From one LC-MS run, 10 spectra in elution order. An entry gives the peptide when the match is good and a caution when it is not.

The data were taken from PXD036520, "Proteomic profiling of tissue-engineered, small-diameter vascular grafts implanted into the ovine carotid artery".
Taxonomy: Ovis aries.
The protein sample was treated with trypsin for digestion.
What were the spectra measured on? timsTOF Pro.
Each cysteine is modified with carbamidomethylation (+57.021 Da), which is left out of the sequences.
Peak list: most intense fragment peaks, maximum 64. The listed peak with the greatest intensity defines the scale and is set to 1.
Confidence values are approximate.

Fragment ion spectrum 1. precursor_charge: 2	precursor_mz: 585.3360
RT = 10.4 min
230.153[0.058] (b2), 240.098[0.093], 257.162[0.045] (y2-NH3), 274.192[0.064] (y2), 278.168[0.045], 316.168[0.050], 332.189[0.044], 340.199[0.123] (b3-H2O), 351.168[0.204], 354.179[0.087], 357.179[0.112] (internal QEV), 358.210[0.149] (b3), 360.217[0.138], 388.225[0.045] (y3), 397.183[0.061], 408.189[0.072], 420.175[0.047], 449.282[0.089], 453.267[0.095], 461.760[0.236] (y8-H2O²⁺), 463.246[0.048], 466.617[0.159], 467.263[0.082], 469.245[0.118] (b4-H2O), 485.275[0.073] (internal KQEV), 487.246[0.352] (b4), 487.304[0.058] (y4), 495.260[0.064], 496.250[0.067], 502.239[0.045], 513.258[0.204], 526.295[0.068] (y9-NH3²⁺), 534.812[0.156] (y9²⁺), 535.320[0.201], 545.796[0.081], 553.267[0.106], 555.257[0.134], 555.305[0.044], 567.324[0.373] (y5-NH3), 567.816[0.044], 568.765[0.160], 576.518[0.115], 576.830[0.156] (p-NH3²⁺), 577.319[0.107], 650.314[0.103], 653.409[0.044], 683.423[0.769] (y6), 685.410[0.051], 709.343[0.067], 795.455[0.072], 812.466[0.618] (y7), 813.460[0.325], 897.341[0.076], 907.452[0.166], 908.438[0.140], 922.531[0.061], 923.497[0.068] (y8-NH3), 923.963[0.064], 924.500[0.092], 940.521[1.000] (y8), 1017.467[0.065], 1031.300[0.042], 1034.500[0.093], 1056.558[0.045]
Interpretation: TKQEVPVNVR
Chance of being right: 0.98
Also possible: n/a
Elemental formula: C50H88N16O16
Calculated monoisotopic mass: 1168.6564 Da
Residues the ladder does not order: V5-P6, V9-R10

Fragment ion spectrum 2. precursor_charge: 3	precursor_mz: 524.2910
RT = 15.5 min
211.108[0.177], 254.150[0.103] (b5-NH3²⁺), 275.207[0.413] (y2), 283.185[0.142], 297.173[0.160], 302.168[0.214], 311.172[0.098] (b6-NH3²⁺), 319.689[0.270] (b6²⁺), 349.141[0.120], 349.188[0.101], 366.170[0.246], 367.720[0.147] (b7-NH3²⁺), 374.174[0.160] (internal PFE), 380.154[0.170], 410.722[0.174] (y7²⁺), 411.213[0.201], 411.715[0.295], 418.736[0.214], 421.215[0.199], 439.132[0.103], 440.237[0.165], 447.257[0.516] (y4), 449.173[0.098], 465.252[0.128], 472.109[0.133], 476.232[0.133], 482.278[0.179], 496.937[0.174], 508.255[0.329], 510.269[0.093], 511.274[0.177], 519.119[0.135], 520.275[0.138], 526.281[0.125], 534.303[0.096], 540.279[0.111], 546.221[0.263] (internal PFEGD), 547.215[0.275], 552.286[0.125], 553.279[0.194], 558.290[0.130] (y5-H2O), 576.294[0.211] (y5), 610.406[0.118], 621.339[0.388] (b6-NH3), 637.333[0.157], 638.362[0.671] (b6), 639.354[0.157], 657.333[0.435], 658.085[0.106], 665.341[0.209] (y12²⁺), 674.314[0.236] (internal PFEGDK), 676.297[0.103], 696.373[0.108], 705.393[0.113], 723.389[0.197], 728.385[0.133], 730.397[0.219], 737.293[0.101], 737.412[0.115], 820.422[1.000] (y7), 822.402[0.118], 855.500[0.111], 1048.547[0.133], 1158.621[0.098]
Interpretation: LKGPQNIPFEGDKK
Chance of being right: 0.90
Also possible: n/a
Elemental formula: C71H115N19O21
Calculated monoisotopic mass: 1569.8515 Da
Residues the ladder does not order: L1-K2, G3-N6, P8-F9, G11-D12

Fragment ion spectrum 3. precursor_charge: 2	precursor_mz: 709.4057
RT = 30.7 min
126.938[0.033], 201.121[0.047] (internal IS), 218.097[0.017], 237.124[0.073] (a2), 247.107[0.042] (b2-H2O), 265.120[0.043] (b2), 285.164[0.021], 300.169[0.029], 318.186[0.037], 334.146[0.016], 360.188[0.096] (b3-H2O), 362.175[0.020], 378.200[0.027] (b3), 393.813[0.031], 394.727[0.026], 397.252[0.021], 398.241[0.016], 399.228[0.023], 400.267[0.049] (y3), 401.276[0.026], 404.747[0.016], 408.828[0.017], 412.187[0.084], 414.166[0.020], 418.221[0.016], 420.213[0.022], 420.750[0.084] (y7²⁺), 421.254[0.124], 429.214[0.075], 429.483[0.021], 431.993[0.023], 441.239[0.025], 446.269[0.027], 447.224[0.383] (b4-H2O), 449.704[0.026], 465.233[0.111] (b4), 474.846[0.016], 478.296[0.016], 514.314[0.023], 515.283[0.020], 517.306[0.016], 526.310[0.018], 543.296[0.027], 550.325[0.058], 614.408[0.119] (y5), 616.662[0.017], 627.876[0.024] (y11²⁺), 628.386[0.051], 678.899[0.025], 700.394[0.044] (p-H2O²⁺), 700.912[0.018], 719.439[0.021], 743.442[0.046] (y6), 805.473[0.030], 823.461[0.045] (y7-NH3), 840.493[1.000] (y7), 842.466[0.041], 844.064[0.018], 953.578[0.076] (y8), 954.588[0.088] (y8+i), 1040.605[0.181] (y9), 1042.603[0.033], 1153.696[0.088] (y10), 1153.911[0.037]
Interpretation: YTISIPETLKPR
Chance of being right: 0.99
Also possible: n/a
Elemental formula: C65H108N16O19
Calculated monoisotopic mass: 1416.7977 Da
Residues the ladder does not order: T8-L9, K10-R12

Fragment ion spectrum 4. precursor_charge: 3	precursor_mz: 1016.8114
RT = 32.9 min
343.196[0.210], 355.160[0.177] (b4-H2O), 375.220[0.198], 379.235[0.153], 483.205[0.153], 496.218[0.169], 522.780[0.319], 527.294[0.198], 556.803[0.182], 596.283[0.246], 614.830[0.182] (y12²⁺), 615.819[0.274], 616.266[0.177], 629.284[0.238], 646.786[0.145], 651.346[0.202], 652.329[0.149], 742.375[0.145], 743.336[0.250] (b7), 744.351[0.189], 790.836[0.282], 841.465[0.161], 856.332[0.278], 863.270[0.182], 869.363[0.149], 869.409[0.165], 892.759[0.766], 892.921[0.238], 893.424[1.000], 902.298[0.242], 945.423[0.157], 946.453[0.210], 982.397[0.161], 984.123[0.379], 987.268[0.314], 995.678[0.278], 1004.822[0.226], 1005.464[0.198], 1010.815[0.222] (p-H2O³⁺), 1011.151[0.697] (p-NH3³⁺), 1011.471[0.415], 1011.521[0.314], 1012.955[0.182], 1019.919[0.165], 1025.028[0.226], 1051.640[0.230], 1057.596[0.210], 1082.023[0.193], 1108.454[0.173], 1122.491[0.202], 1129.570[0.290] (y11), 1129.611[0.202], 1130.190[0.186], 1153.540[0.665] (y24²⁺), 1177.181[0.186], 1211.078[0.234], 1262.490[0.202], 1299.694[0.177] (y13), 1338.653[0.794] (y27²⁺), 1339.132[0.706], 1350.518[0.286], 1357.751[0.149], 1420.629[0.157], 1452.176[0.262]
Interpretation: VGDTPCIGSGGYADNDIGAVSTTGHGESILK
Chance of being right: 0.60
Also possible: something else (confidence 0.40)

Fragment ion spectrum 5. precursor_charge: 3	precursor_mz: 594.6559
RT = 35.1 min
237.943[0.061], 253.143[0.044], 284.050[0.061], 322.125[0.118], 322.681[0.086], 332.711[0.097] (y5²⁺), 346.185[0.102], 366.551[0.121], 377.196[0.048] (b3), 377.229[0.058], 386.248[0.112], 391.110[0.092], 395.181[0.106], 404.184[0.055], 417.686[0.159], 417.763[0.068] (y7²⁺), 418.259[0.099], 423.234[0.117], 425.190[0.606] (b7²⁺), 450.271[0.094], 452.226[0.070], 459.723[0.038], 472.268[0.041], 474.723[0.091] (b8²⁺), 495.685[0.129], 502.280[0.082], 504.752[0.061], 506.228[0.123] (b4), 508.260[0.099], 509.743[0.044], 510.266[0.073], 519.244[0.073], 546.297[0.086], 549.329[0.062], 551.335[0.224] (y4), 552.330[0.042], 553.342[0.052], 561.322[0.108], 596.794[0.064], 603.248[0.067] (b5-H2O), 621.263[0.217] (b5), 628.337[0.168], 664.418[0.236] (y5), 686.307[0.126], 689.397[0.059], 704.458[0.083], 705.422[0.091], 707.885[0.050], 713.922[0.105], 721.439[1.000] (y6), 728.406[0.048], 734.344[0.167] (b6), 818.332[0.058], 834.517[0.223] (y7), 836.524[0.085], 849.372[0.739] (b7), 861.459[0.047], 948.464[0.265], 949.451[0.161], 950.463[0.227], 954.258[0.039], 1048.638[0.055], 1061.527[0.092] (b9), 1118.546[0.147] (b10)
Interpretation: YGREDLDVLGLTFRK
Chance of being right: 0.99
Also possible: n/a
Elemental formula: C80H128N22O24
Calculated monoisotopic mass: 1780.9472 Da
Residues the ladder does not order: Y1-R3, T12-K15

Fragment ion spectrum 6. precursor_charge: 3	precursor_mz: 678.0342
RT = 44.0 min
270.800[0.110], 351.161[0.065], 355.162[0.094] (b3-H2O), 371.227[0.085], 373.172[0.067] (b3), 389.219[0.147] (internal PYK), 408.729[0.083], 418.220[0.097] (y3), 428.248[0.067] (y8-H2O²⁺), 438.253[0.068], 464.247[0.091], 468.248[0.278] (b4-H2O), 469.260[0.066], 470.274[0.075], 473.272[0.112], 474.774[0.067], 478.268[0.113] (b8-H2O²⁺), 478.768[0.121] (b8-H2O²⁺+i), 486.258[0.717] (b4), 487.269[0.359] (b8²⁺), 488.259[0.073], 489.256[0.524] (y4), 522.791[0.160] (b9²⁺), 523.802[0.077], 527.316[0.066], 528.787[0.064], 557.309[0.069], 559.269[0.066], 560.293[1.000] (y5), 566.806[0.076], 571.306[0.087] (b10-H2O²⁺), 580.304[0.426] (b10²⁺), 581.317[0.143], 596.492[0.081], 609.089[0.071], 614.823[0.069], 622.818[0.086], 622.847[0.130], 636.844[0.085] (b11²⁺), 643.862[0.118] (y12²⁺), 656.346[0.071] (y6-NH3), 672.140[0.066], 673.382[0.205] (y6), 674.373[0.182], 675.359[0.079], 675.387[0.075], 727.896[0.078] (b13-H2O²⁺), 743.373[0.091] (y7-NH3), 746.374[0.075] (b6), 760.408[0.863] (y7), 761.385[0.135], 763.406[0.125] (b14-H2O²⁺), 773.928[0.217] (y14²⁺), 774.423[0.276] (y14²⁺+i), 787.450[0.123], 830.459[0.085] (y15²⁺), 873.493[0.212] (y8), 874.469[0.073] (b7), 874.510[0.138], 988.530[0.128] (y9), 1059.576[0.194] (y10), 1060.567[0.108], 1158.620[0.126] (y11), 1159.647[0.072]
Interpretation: (ac)-SDKLPYKVADISLAAWGR
Chance of being right: 0.99
Also possible: n/a
Elemental formula: C93H146N24O27
Calculated monoisotopic mass: 2031.0789 Da
Residues the ladder does not order: S1-K3, P5-Y6, W16-R18

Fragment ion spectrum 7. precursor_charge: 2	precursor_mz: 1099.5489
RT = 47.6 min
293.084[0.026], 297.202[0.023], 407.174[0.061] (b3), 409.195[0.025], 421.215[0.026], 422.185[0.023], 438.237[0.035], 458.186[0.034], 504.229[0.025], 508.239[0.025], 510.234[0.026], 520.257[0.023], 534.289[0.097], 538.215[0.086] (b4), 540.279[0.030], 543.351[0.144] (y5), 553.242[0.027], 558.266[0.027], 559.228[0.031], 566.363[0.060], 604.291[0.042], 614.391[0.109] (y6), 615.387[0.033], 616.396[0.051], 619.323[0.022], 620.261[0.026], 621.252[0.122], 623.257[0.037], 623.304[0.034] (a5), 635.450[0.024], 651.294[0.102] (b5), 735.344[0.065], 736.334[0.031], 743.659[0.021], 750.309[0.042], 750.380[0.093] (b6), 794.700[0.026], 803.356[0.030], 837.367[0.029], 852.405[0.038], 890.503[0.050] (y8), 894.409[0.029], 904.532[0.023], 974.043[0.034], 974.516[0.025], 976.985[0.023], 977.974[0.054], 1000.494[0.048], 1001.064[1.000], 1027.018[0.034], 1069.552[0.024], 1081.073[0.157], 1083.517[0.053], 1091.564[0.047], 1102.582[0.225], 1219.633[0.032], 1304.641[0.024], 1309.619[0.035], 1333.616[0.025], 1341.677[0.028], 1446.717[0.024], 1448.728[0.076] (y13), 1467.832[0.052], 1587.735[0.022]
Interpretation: FVCMLVTEDNVFEAPTVVK
Chance of being right: 0.90
Also possible: n/a
Elemental formula: C99H156N22O30S2
Calculated monoisotopic mass: 2197.0799 Da
Residues the ladder does not order: F1-C3, T7-V11, F12-E13, P15-K19

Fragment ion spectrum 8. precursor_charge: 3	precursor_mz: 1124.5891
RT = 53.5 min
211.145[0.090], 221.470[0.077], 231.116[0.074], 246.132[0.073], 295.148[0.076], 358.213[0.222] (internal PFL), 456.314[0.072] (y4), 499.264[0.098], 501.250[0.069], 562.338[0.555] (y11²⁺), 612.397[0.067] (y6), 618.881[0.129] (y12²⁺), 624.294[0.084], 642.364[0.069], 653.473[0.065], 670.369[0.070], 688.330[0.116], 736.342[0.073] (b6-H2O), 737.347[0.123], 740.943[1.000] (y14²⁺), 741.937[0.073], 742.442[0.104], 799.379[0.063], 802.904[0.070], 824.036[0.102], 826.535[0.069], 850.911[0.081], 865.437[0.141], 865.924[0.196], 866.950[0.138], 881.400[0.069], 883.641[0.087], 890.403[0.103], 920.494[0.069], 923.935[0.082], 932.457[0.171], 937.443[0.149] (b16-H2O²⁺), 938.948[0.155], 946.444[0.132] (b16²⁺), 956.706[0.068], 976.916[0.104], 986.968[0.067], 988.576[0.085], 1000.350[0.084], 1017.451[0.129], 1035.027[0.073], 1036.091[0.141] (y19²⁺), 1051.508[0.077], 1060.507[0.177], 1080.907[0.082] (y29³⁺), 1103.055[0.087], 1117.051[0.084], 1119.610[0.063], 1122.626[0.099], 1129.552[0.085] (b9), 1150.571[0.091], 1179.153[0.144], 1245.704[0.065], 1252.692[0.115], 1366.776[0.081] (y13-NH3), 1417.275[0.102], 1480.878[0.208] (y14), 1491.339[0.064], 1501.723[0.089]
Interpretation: MNFFTLDFLGDPTKTYPFLPTVVDGVVLPK
Chance of being right: 0.60
Also possible: something else (confidence 0.40)

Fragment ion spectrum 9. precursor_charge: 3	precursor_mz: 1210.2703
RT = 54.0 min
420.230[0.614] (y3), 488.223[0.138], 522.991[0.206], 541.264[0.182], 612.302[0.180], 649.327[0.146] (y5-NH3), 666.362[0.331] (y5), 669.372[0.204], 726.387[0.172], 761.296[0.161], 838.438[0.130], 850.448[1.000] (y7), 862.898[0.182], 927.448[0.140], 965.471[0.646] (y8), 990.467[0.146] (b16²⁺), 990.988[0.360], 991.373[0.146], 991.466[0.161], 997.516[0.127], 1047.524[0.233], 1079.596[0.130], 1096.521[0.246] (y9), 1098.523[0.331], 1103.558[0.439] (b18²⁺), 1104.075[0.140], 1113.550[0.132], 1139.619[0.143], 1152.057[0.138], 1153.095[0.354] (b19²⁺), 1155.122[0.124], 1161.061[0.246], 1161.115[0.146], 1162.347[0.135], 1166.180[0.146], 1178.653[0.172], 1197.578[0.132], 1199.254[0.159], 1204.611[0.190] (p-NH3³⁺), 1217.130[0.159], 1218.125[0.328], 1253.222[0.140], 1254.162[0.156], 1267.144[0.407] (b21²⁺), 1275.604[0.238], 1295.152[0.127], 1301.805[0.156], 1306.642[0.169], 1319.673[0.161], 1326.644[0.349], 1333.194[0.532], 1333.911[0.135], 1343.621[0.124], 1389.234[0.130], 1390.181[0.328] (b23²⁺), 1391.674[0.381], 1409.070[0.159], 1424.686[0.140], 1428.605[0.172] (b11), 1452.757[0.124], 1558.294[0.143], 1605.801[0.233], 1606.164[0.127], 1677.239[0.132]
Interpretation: KQCDQFVTEYEPVLIEILVEVMDPSFVCLK
Chance of being right: 0.90
Also possible: n/a
Elemental formula: C164H258N36O50S3
Calculated monoisotopic mass: 3627.7915 Da
Residues the ladder does not order: K1-E11, P12-E16, E20-V21, P24-S25, F26-V27, C28-K30

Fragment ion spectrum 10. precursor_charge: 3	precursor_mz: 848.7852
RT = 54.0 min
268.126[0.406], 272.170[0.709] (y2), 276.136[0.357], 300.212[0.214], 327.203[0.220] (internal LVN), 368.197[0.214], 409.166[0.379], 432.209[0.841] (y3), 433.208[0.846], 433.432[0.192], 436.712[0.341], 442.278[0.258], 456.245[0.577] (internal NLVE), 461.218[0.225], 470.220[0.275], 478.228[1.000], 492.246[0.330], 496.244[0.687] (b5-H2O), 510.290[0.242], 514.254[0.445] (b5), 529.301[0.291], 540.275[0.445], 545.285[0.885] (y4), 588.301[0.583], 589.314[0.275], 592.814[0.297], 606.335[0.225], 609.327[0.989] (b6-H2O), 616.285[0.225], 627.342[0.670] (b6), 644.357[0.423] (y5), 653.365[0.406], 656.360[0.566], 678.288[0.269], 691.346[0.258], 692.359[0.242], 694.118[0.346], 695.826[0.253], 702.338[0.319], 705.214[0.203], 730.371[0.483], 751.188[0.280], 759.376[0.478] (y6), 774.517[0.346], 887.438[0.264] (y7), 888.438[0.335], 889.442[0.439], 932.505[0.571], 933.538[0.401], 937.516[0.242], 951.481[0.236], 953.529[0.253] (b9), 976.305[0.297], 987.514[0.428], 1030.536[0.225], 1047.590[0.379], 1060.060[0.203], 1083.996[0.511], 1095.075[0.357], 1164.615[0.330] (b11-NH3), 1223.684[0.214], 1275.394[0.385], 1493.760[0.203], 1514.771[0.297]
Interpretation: (pyro)-QTVTTLVNLVETYLVQDVLCPR
Chance of being right: 0.90
Also possible: n/a
Elemental formula: C113H186N28O36S
Calculated monoisotopic mass: 2543.3305 Da
Residues the ladder does not order: Q1-T5, V7-L9, V10-V15, P21-R22